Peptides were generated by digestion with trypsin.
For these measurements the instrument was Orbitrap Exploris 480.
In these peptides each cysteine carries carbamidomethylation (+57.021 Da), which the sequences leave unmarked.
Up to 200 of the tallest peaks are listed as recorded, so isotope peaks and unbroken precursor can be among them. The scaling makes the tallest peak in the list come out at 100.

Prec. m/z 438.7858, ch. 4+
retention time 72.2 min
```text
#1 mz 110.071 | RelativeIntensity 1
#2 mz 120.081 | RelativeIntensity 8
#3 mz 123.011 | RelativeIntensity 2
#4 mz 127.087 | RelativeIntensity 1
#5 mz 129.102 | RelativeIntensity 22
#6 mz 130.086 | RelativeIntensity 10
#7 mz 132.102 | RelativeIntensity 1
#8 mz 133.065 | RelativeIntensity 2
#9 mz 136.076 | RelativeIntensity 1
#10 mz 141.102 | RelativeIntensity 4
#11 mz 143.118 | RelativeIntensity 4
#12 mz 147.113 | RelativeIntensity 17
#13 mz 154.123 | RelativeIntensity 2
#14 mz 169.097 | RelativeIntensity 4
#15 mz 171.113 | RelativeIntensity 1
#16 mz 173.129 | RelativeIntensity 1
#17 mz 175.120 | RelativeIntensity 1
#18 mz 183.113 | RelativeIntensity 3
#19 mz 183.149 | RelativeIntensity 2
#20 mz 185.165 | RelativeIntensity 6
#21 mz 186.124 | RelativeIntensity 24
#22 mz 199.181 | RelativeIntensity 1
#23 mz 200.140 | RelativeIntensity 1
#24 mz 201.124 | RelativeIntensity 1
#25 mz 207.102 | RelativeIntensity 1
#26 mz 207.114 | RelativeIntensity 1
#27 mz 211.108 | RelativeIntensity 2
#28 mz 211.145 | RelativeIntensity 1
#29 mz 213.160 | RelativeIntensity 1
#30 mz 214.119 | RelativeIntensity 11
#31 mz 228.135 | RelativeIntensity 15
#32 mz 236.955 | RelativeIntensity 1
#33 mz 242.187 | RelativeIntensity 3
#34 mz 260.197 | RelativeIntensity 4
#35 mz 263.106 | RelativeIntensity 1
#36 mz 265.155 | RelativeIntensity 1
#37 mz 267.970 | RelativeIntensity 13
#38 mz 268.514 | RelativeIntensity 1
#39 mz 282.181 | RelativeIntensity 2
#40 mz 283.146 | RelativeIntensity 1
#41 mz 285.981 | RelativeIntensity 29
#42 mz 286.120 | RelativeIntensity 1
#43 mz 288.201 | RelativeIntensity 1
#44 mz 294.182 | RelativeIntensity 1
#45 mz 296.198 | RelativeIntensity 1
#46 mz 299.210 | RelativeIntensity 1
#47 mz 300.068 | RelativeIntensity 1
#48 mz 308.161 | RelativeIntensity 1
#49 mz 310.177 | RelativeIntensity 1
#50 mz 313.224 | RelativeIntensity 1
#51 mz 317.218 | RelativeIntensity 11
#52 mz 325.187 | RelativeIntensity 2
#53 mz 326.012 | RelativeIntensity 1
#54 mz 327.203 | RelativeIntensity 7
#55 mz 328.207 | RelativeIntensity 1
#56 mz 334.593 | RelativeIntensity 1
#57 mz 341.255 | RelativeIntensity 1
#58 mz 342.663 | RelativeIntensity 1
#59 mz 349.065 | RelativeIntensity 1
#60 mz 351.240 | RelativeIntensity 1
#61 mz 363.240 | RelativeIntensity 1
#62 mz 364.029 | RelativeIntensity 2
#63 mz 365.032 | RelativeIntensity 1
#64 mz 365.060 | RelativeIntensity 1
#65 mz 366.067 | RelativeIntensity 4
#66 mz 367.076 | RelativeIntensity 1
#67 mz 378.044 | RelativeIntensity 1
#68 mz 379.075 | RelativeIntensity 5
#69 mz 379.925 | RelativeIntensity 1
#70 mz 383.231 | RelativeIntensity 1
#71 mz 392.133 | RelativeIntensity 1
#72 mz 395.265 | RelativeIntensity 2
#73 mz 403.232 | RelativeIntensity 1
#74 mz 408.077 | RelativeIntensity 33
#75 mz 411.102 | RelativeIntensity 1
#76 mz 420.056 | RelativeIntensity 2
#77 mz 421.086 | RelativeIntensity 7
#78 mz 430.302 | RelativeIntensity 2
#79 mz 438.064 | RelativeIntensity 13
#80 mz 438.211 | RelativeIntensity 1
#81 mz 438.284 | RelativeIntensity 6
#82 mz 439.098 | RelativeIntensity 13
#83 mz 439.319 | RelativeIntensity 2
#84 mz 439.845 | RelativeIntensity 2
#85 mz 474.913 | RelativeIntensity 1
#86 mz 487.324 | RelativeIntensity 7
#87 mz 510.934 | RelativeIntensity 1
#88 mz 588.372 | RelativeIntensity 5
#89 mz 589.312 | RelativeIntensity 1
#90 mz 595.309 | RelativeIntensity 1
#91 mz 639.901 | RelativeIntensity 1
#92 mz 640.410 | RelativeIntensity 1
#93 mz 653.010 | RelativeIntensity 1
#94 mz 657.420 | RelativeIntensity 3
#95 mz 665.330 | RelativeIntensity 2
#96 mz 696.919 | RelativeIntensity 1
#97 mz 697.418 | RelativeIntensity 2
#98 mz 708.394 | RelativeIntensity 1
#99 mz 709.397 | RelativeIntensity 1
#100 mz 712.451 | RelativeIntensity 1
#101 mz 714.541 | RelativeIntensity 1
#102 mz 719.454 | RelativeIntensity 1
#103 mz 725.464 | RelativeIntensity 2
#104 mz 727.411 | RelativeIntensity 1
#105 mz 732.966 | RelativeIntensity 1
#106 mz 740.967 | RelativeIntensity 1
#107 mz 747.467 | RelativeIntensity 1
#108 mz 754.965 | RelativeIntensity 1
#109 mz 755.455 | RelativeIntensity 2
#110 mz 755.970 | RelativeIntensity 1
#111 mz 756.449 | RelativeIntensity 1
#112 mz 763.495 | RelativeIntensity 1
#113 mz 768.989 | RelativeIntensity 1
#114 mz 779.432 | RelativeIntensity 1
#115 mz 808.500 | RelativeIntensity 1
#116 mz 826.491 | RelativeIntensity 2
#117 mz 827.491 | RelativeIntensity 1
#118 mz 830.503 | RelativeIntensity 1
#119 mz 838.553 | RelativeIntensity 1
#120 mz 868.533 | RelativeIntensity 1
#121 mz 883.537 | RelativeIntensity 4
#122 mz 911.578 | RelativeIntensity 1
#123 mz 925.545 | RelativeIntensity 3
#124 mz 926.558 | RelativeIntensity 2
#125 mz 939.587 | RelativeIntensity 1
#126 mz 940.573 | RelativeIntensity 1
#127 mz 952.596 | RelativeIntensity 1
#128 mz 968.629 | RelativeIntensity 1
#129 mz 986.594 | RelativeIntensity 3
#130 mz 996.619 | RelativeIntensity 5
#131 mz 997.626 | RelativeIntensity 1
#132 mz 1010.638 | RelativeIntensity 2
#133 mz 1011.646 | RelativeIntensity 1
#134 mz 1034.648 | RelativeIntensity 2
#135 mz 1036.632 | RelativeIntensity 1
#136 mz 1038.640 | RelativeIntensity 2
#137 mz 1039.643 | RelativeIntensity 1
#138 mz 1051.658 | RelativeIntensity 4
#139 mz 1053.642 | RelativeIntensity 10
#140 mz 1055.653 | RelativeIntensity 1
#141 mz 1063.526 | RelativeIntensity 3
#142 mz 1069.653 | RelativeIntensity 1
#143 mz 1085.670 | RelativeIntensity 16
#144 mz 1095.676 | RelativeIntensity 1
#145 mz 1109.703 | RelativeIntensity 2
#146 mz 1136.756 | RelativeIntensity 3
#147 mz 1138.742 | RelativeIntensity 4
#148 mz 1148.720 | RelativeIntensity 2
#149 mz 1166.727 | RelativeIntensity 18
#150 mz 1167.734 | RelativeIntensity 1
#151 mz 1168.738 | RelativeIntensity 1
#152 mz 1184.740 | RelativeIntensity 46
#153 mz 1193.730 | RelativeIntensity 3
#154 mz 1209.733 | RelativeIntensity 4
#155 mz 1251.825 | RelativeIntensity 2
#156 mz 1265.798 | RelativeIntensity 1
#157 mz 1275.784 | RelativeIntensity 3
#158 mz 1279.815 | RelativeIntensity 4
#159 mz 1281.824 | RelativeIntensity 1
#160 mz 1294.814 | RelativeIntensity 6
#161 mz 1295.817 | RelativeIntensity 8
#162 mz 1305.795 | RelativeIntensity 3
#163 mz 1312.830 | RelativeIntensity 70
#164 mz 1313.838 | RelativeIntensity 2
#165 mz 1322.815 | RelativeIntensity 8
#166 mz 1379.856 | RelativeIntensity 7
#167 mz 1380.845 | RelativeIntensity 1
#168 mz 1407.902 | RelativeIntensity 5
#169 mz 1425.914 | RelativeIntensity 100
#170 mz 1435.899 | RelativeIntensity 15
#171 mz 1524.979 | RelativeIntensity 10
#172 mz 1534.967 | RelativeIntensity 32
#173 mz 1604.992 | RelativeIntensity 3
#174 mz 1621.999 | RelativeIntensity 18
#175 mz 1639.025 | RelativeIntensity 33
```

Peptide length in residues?
Number of residues: 16.

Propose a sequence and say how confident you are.
INVIKVVREITGLGLK
Estimated probability: 0.90

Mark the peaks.
147.113 y1 | 260.197 y2 | 317.218 y3 | 430.302 y4 | 487.324 y5 | 588.372 y6 | 830.503 y8 | 986.594 y9 | 1085.670 y10 | 1184.740 y11 | 1312.830 y12 | 1425.914 y13 | 1524.979 y14 | 1639.025 y15 | 228.135 b2 | 327.203 b3 | 1051.658 b9 | 1265.798 b11 | 1322.815 b12 | 1435.899 b13 | 129.102 y1-H2O | 130.086 y1-NH3 | 242.187 y2-H2O | 1166.727 y11-H2O | 1294.814 y12-H2O | 1407.902 y13-H2O | 1621.999 y15-NH3 | 211.108 b2-NH3 | 310.177 b3-NH3 | 1305.795 b12-NH3 | 200.140 a2 | 299.210 a3 | 143.118 int(GL-CO) | 171.113 int(GL) | 185.165 int(VI-CO) | 186.124 int(NV-CO) | 213.160 int(VI) | 214.119 int(NV) | 341.255 int(VIK) | 328.207 b3 iso1 | 1167.734 y11-H2O iso1 | 1168.738 y11-H2O iso2 | 1295.817 y12-H2O iso1 | 1313.838 y12 iso1